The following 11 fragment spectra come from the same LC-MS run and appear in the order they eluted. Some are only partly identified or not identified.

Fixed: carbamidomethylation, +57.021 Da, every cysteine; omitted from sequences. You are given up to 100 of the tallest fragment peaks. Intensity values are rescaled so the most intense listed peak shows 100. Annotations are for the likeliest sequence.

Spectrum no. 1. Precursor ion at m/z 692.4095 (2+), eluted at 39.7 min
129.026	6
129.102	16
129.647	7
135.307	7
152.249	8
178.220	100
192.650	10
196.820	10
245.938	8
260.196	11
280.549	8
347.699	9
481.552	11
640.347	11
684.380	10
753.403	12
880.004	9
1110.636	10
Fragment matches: 260.196 = y(2) +LK, 640.347 = y(5) +HQD, 129.102 = y(1)-H2O
Ranked matches:
- K(+114.04)FIKLHQDLK (doubtful, 35%)
- KFIK(+114.04)LHQDLK (doubtful, 25%)
Positional isomers that this scan does not fully resolve.

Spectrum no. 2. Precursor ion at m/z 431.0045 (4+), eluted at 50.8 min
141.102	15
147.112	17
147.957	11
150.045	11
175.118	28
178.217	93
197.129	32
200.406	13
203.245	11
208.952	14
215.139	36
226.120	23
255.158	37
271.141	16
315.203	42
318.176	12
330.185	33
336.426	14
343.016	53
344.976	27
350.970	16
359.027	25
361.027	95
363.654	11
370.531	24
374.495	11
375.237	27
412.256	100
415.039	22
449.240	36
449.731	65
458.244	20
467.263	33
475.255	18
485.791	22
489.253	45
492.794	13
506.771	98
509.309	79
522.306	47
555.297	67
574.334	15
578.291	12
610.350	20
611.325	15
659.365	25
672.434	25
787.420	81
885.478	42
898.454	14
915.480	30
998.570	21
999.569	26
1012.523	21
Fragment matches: 147.112 = y(1) +K, 315.203 = y(3) +PA, 412.256 = y(4) +P, 509.309 = y(5) +P, 255.158 = y(5) 2+, 610.350 = y(6) +T, 885.478 = b(8), 998.570 = b(9) +I, 574.334 = prec 3+, 999.569 = b(9) isotope
Ranked matches:
- GSKGK(+114.04)LEAIITPPPAK (tentative, 45%)
- GSK(+114.04)GKLEAIITPPPAK (tentative, 45%)
Positional isomers that this scan does not fully resolve.

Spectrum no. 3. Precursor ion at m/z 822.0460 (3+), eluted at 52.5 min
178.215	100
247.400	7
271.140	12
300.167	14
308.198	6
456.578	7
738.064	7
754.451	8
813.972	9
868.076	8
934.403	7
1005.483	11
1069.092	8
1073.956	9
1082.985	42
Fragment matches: 934.403 = y(8), 1082.985 = y(19) 2+, 300.167 = b(2) +GK(+114.04)
Ranked matches:
- GK(+114.04)PTGEVEEMTEKPEMTAEEK (tentative, 60%)

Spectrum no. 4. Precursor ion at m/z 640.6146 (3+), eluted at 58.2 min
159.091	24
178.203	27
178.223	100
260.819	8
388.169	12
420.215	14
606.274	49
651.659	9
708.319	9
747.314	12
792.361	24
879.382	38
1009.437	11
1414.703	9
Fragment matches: 420.215 = y(4), 606.274 = y(6) +GE, 792.361 = y(7) +W, 879.382 = y(8) +S, 388.169 = y(7)-NH3 2+, 159.091 = Imm-W
Ranked matches:
- ETK(+114.04)EYFESWGESGEK (fairly confident, 90%)

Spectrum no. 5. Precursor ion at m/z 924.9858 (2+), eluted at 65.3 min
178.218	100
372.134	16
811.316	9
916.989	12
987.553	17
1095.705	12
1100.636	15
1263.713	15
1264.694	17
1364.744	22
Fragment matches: 987.553 = y(8), 1100.636 = y(9) +L, 1364.744 = y(11) +TY, 372.134 = b(3) +CPN
Ranked matches:
- CPNLTYLNLSGNK(+114.04)IK (fairly confident, 85%)
- CPNLTYLNLSGNKIK(+114.04) (doubtful, 5%)
Positional isomers that this scan does not fully resolve.

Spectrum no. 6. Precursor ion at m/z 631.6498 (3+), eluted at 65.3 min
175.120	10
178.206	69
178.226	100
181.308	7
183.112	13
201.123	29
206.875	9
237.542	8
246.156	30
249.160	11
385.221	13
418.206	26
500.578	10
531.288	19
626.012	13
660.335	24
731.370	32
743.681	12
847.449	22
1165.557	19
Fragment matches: 175.120 = y(1) +R, 246.156 = y(2) +A, 418.206 = y(4) +GD, 531.288 = y(5) +L, 660.335 = y(6) +E, 731.370 = y(7) +A, 1165.557 = y(11), 201.123 = a(2), 385.221 = int. K(+114.04)AA
Ranked matches:
- EVSGIK(+114.04)AAYEAELGDAR (fairly confident, 90%)

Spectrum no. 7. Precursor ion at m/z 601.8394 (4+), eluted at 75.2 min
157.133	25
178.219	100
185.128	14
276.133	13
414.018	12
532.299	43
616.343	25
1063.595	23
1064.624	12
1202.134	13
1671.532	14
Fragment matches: 1063.595 = y(9), 532.299 = y(9) 2+, 616.343 = y(11) 2+ +PA, 185.128 = b(2) +AI, 157.133 = a(2), 276.133 = int. FQ
Ranked matches:
- AIFQLK(+114.04)SGTLPAPENIHNIVK (tentative, 60%)

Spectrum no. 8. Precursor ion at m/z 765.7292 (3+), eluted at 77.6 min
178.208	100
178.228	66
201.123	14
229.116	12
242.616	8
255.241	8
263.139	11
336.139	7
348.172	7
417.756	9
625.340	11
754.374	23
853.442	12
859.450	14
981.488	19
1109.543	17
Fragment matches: 625.340 = y(5), 754.374 = y(6) +E, 853.442 = y(7) +V, 981.488 = y(8) +Q, 1109.543 = y(9) +Q, 229.116 = b(2) +DL, 201.123 = a(2)
Ranked matches:
- DLVK(+114.04)QFQNVQQVEYSSIR (fairly confident, 90%)

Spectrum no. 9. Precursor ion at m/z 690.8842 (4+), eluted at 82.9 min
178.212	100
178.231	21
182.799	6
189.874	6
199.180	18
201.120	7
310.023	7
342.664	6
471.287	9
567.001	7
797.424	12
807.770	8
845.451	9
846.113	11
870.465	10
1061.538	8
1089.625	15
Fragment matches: 1089.625 = y(10), 797.424 = y(13) 2+ +FDK(+114.04), 845.451 = y(23) 3+, 870.465 = b(9), 199.180 = a(2)
Ranked matches:
- ILTGGADKNVVVFDK(+114.04)SSEQILATLK (tentative, 50%)
- ILTGGADK(+114.04)NVVVFDKSSEQILATLK (doubtful, 10%)
Positional isomers that this scan does not fully resolve.

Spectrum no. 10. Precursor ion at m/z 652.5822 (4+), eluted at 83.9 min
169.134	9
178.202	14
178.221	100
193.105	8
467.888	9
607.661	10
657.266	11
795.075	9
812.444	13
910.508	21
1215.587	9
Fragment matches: 812.444 = y(13) 2+, 910.508 = y(15) 2+ +PV, 657.266 = b(6)
Ranked matches:
- QDMPNAMPVSELTDK(+114.04)LGLQHLR (tentative, 60%)

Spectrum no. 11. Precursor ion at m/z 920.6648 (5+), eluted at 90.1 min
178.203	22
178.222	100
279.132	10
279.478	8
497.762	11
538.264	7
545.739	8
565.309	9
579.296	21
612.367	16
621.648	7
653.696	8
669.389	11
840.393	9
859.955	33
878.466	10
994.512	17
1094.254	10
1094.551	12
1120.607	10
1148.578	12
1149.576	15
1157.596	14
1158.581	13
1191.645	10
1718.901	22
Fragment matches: 538.264 = y(4), 878.466 = y(7) +QVI, 1120.607 = y(8) +K(+114.04), 1191.645 = y(9) +A, 1718.901 = y(14), 859.955 = y(14) 2+, 612.367 = b(5), 669.389 = b(6) +G, 994.512 = b(9) +PNN, 497.762 = b(9) 2+, 1157.596 = b(10) +Y, 579.296 = b(10) 2+
Ranked matches:
- RGWVLGPNNYYSFASQQQKPEDTTIPSTELAK(+114.04)QVIEYAR (tentative, 60%)

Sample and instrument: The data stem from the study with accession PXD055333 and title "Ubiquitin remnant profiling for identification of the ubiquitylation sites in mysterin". Species: Homo sapiens. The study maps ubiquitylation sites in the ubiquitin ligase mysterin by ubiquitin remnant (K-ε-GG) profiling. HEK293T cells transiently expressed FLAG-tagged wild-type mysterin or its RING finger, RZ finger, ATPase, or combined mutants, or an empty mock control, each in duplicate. Conditions of this sample: strain: HEK293T; material: cells; genotype: mysterin ATPase mutant (K2426A/K2775A) overexpression; extract: K-ε-GG ubiquitin remnant peptide enrichment. The peptides result from digestion with trypsin. Which instrument and fragmentation? Orbitrap Fusion Lumos and HCD.